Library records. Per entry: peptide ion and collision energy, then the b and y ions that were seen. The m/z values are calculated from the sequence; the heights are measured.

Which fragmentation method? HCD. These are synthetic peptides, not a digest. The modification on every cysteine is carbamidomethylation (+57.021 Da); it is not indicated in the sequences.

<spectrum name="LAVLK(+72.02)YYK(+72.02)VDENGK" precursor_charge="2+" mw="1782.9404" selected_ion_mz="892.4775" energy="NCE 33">
<masses>147.113 185.128 204.134 284.197 318.177 397.281 447.220 562.247 661.315 861.431 1024.495 1187.558 1387.674 1500.758</masses>
<heights>26 82 19 86 21 9 28 57 41 36 72 100 45 22</heights>
<label>"y1+" "b2+" "y2+" "b3+" "y3+" "b4+" "y4+" "y5+" "y6+" "y7+" "y8+" "y9+" "y10+" "y11+"</label>
</spectrum>

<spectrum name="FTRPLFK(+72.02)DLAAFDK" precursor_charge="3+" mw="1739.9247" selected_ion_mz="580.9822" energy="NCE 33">
<masses>147.113 203.116 249.123 262.140 308.184 405.224 409.208 480.245 481.777 490.258 502.277 539.290 551.282 563.793 595.832 615.361 664.366 746.912 762.430 779.393 797.435 962.546 979.509 1077.573 1126.578 1332.731</masses>
<heights>42 3 10 58 4 40 63 65 15 10 6 13 100 4 5 74 56 17 72 86 25 12 26 76 6 3</heights>
<label>"y1+" "b3++" "b2+" "y2+" "b5++" "b3+" "y3+" "y4+" "b7++" "y8++" "b4+" "b8++" "y5+" "y9++" "b9++" "b5+" "y6+" "y12++" "b6+" "y7+" "y13++" "b7+" "y8+" "b8+" "y9+" "b11+"</label>
</spectrum>

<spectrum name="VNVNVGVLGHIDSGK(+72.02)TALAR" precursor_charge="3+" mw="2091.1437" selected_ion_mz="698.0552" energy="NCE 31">
<masses>175.119 214.119 246.156 313.187 359.240 366.224 427.230 430.277 526.298 531.325 552.306 609.336 649.347 705.889 731.441 755.423 783.934 788.462 833.468 875.495 890.489 940.023 989.553 990.521 997.045 1103.605 1240.664 1297.686 1410.770 1566.860 1665.928</masses>
<heights>20 100 11 21 3 1 8 5 13 5 11 4 15 11 4 7 59 6 9 17 25 26 2 29 4 15 3 8 11 5 3</heights>
<label>"y1+" "b2+" "y2+" "b3+" "y3+" "y6++" "b4+" "y4+" "b5+" "y5+" "y10++" "b12++" "y12++" "y13++" "y6+" "y14++" "y15++" "y7+" "y16++" "y8+" "y17++" "y18++" "b10+" "y9+" "y19++" "y10+" "y11+" "y12+" "y13+" "y15+" "y16+"</label>
</spectrum>

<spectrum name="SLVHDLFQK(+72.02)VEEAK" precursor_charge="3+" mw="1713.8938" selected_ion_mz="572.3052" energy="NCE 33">
<masses>147.113 201.123 218.150 288.155 300.192 347.193 388.213 437.251 452.243 470.748 476.235 552.278 570.806 575.304 665.362 708.362 775.420 812.430 814.438 903.478 940.489 1050.547 1140.605 1278.658</masses>
<heights>27 39 63 6 10 24 5 18 3 2 63 70 9 100 80 3 72 37 4 13 34 3 8 3</heights>
<label>"y1+" "b2+" "y2+" "y5++" "b3+" "y3+" "y6++" "b4+" "y7++" "b8++" "y4+" "b5+" "b9++" "y5+" "b6+" "y11++" "y6+" "b7+" "y13++" "y7+" "b8+" "y8+" "b9+" "y10+"</label>
</spectrum>

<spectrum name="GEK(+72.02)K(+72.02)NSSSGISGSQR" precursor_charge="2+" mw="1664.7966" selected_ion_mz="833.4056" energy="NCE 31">
<masses>175.119 187.071 303.178 387.187 390.210 534.263 540.257 587.304 640.315 647.347 701.346 704.369 788.378 878.433 962.443 965.465 1079.508 1132.548 1279.624</masses>
<heights>100 10 4 61 4 55 12 20 2 15 9 41 4 28 1 38 67 2 14</heights>
<label>"y1+" "b2+" "y2+" "b3+" "y3+" "y5+" "y11++" "b4+" "y12++" "y6+" "b5+" "y7+" "b6+" "y9+" "b8+" "y10+" "y11+" "b10+" "y12+"</label>
</spectrum>

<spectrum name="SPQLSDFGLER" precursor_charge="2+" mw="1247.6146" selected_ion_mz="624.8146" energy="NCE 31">
<masses>175.119 185.092 304.162 311.171 313.151 412.201 417.246 426.235 468.743 474.267 513.267 532.772 581.299 621.336 628.294 736.362 775.362 823.394 832.384 936.479 945.468 1064.537 1074.510</masses>
<heights>19 29 6 3 22 1 1 10 1 18 1 2 28 44 4 20 1 100 1 65 1 28 1</heights>
<label>"y1+" "b2+" "y2+" "y5++" "b3+" "y7++" "y3+" "b4+" "y8++" "y4+" "b5+" "y9++" "y10++" "y5+" "b6+" "y6+" "b7+" "y7+" "b8+" "y8+" "b9+" "y9+" "b10+"</label>
</spectrum>

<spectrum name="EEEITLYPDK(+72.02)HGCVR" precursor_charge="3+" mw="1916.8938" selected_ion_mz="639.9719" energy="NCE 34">
<masses>175.119 259.092 388.135 491.239 520.751</masses>
<heights>100 43 17 13 13</heights>
<label>"y1+" "b2+" "b3+" "y4+" "y8++"</label>
</spectrum>

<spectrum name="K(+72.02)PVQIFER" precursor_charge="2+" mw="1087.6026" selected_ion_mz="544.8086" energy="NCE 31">
<masses>175.119 298.176 304.162 346.690 396.224 397.245 444.751 451.230 525.303 564.314 638.387 692.373 785.456 791.441 888.494 914.498</masses>
<heights>38 21 7 1 1 36 50 17 9 28 3 57 1 49 100 1</heights>
<label>"y1+" "b2+" "y2+" "y5++" "y6++" "b3+" "y7++" "y3+" "b4+" "y4+" "b5+" "y5+" "b6+" "y6+" "y7+" "b7+"</label>
</spectrum>

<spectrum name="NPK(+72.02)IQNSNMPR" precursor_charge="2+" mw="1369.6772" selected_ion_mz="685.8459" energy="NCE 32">
<masses>175.119 212.103 272.172 403.212 412.219 423.698 517.255 525.303 580.298 604.287 628.824 653.362 718.330 767.405 846.389 854.437 959.473 968.480 1099.520 1159.589 1256.642</masses>
<heights>9 8 38 8 61 1 6 13 6 17 64 3 40 1 100 3 96 2 2 22 1</heights>
<label>"y1+" "b2+" "y2+" "y3+" "b3+" "y7++" "y4+" "b4+" "y9++" "y5+" "y10++" "b5+" "y6+" "b6+" "y7+" "b7+" "y8+" "b8+" "b9+" "y9+" "y10+"</label>
</spectrum>

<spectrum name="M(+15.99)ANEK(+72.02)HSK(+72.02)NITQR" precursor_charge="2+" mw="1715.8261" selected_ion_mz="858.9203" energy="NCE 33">
<masses>175.119 219.080 303.178 333.123 404.225 462.165 517.309 528.283 628.341 631.352 662.281 692.863 749.884 799.340 831.468 918.500 1055.559 1255.675 1384.718</masses>
<heights>30 16 20 13 40 17 14 24 17 30 9 9 29 11 23 91 100 29 11</heights>
<label>"y1+" "b2+" "y2+" "b3+" "y3+" "b4+" "y4+" "y8++" "y9++" "y5+" "b5+" "y10++" "y11++" "b6+" "y6+" "y7+" "y8+" "y9+" "y10+"</label>
</spectrum>

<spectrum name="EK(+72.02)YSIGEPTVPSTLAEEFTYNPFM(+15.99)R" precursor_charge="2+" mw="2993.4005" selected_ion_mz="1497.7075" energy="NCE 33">
<masses>175.119 330.166 493.229 566.276 580.261 680.318 843.382 879.409 944.429 1091.498 1220.541 1420.620 1818.837</masses>
<heights>28 100 32 39 18 17 30 19 14 14 16 18 62</heights>
<label>"y1+" "b2+" "b3+" "y4+" "b4+" "y5+" "y6+" "b7+" "y7+" "y8+" "y9+" "y11+" "y15+"</label>
</spectrum>

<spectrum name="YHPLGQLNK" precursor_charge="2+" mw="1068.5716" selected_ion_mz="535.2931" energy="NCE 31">
<masses>147.113 261.156 301.130 348.677 374.240 385.232 398.182 405.219 453.761 462.240 502.298 511.266 559.320 568.288 672.404 696.346 769.457 809.430 906.516 923.473</masses>
<heights>7 4 100 1 3 3 1 2 6 2 1 1 8 1 6 1 98 2 1 1</heights>
<label>"y1+" "y2+" "b2+" "b6++" "y3+" "y7++" "b3+" "b7++" "y8++" "b8++" "y4+" "b4+" "y5+" "b5+" "y6+" "b6+" "y7+" "b7+" "y8+" "b8+"</label>
</spectrum>